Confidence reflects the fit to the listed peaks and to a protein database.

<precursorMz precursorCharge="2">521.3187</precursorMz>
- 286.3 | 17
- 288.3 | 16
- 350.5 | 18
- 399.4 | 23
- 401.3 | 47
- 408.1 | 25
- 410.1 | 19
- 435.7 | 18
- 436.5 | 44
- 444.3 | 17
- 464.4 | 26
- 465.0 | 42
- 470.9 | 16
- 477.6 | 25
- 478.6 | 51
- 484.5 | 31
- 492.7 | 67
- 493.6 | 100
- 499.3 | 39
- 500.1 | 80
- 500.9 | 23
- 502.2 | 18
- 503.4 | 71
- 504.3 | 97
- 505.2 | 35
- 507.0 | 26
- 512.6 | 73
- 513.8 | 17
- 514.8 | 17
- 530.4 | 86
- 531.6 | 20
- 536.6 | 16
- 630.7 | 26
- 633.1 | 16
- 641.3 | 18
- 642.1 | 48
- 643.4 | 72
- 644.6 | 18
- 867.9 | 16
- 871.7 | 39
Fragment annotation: 288.3 -> y2 | 401.3 -> y3 | 530.4 -> y4 | 643.4 -> y5 | 871.7 -> y7 | 436.5 -> y7^2 | 286.3 -> b3 | 399.4 -> b4 | 512.6 -> parent-H2O^2 | 531.6 -> y4 iso1
Best hit: GLDLLEILR (99%)
Mods: none
Theoretical neutral mass: 1040.6230 Da
Error: -0.1 ppm
Intensity explained: 30%
Source protein: 2',3'-cyclic-nucleotide 3'-phosphodiesterase (CNP, P09543)
Location: 345-353
Residues whose order the peaks leave open: G1-L2, L8-R9

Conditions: Species: Homo sapiens. The sample was digested using trypsin. Spectra were recorded on LTQ Orbitrap Elite using CID fragmentation. Fragment tolerance: 0.5 m/z.